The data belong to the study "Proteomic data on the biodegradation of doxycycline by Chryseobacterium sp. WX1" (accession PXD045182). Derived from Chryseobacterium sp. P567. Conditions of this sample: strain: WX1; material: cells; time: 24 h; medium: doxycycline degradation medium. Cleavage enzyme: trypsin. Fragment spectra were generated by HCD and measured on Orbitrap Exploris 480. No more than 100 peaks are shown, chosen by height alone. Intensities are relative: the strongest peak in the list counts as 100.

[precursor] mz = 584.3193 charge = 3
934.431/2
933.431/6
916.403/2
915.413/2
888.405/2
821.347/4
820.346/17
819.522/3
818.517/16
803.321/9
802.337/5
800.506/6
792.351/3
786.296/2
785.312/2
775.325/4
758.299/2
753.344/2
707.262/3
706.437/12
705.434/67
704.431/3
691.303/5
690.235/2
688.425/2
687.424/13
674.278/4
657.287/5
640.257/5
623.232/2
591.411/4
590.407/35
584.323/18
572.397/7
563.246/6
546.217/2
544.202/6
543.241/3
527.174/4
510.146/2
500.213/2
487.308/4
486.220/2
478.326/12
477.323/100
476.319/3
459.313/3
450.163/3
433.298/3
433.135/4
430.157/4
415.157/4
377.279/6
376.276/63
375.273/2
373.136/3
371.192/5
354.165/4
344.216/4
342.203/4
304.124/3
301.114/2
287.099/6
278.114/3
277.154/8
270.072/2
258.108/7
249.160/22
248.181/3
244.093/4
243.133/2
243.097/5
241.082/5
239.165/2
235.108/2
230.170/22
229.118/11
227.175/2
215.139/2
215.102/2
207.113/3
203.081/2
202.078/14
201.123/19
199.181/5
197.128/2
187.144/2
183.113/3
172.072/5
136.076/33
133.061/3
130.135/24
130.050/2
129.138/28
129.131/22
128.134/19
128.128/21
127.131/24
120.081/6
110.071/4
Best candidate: LYNGDQELIDLTK[TMT6plex] [99%]
Chemical formula: C75[13C]4H128N17[15N]O26
Theoretical neutral mass: 1749.9352 Da
Precursor error: +0.5 ppm
Explained intensity: 85%
Precursor neutral mass: 1749.936 Da
Residues the ladder does not order: L1-Y2, N3-D5
Labelled peaks: 376.276 y1; 477.323 y2; 239.165 y2^2; 590.407 y3; 705.434 y4; 818.517 y5; 277.154 b2; 563.246 b5; 691.303 b6; 820.346 b7; 933.431 b8; 459.313 y2-H2O; 572.397 y3-H2O; 687.424 y4-H2O; 344.216 y4-H2O^2; 800.506 y5-H2O; 546.217 b5-NH3; 674.278 b6-NH3; 802.337 b7-H2O; 803.321 b7-NH3; 915.413 b8-H2O; 916.403 b8-NH3; 249.160 a2; 792.351 a7; 584.323 prec^3; 172.072 internal-NG; 187.144 internal-LT-CO; 197.128 internal-LT-H2O; 199.181 internal-LI-CO; 201.123 internal-ID-CO; 215.139 internal-LT; 227.175 internal-LI; 229.118 internal-ID; 243.133 internal-EL; 244.093 internal-DQ; 258.108 internal-QE; 278.114 internal-YN; 287.099 internal-NGD; 301.114 internal-GDQ; 342.203 internal-LID; 371.192 internal-QEL; 373.136 internal-DQE; 415.157 internal-NGDQ; 430.157 internal-GDQE; 450.163 internal-YNGD; 486.220 internal-DQEL; 136.076 immonium Y; 230.170 cleaved tag; 127.131 tag reporter; 128.128 tag reporter; 128.134 tag reporter; 129.131 tag reporter; 129.138 tag reporter; 130.135 tag reporter; 377.279 y1 13C; 478.326 y2 13C; 591.411 y3 13C; 688.425 y4-H2O 13C; 706.437 y4 13C; 819.522 y5 13C; 821.347 b7 13C; 934.431 b8 13C